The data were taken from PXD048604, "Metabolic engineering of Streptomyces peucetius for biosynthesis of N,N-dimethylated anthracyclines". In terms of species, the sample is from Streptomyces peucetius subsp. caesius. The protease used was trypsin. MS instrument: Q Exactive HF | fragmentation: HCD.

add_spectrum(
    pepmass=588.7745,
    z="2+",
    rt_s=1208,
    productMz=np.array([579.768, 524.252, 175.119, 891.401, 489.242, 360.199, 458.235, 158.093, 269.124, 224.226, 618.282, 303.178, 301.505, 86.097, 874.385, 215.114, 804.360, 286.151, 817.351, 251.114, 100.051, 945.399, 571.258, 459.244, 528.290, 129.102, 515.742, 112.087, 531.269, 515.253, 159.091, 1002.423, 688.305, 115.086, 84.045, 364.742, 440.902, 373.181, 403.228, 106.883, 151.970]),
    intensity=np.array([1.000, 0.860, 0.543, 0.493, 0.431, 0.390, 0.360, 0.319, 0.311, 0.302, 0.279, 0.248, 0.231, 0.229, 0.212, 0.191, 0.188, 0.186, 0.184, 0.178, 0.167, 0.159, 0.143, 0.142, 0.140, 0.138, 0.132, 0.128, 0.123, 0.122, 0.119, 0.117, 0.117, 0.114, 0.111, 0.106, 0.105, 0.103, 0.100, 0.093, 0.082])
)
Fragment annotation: E-H2O immonium 84.05, R-NH3 immonium 112.09, y1-NH3 158.09, W immonium 159.09, y1 175.12, y2-NH3 215.11, b2-NH3 269.12, b2 286.15, y3 303.18, y4 360.20, b3 373.18, y5 489.24, y9-H2O++ 515.25, y9-NH3++ 515.74, y9++ 524.25, precursor-H2O++ 579.77, y6 618.28, b5 688.31, y7 804.36, b6 817.35, b7 874.39, y8 891.40, b8 945.40, b9 1002.42
Best match: ERSWEEGAGR 0.99
Modified residues: none
Explained intensity: 72%
Measured neutral mass: 1175.534 Da